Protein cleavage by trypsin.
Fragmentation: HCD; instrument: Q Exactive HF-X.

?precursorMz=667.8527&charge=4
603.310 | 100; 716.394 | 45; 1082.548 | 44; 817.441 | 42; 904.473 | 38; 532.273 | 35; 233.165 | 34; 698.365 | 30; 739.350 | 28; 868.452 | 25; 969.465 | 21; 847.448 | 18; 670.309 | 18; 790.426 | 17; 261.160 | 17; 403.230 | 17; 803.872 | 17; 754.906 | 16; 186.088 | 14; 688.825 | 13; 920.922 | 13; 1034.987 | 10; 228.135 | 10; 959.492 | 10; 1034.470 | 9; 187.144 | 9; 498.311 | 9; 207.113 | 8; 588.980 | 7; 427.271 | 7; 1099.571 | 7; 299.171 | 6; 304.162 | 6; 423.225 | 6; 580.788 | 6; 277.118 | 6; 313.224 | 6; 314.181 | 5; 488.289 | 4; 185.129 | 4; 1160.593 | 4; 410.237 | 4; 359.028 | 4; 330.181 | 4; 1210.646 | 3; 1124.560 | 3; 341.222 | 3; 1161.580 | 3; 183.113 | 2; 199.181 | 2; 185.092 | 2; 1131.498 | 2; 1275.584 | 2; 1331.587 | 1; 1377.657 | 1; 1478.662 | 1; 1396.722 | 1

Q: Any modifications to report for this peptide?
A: None to report.

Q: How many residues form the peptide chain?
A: 27 amino acid residues.

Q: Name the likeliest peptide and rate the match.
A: KGGPSAGDVEAIKNAIANASTLAEVER
ID confidence: secure, 99%

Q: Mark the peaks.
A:
| m/z | ion |
|---|---|
| 603.31 | y5 |
| 716.39 | y6 |
| 1082.55 | b12 |
| 817.44 | y7 |
| 904.47 | y8 |
| 532.27 | y4 |
| 698.37 | b15^2 |
| 969.47 | b11 |
| 847.45 | b18^2 |
| 790.43 | b17^2 |
| 403.23 | y3 |
| 754.91 | b16^2 |
| 186.09 | internal NA |
| 588.98 | b19^3 |
| 299.17 | internal NAI |
| 304.16 | y2 |
| 313.22 | internal AIK |
| 314.18 | internal KNA |
| 185.13 | internal AI |
| 1160.59 | y11 |
| 1210.65 | b13 |
| 185.09 | internal PS |

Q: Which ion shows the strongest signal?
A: Peak at m/z 603.310, assigned y5: the last 5 residues (AEVER), charge 1+.

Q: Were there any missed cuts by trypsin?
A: The missed-cleavage count is 2, with no cut after K1 and K13.

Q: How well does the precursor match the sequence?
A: m/z (calc) = 667.8530; error = -0.4 ppm.

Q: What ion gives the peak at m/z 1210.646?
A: The m/z 1210.646 peak is b13, meaning the first 13 residues (KGGPSAGDVEAIK), charge 1+.